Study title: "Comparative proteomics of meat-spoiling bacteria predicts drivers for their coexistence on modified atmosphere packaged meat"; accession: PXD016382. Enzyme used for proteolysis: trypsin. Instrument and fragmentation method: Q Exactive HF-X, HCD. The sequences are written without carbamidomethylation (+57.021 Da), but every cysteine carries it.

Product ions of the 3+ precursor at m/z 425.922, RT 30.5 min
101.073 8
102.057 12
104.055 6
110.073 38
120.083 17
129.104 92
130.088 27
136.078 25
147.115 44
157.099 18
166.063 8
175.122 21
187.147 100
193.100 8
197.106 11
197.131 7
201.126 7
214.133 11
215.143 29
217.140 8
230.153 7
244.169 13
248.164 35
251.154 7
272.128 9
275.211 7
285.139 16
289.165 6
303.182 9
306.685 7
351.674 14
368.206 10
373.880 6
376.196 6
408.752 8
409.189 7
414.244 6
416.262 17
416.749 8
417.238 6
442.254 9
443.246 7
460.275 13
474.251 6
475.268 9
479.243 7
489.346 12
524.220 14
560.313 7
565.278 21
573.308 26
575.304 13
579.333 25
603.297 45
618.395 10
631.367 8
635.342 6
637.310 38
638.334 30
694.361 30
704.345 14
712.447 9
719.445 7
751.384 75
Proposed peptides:
* KMLSPTETLKK (90%)
PTMs: none
Chemical formula: C56H102N14O17S
Calculated monoisotopic mass: 1274.7268 Da
Share of listed intensity explained: 10%
Neutral mass: 1274.744 Da
Interpreted peaks: y1 = 147.115, y2 = 275.211, y4 = 489.346, y7 2+ = 408.752, y1-NH3 = 130.088, b4-H2O = 442.254, imm. M = 104.055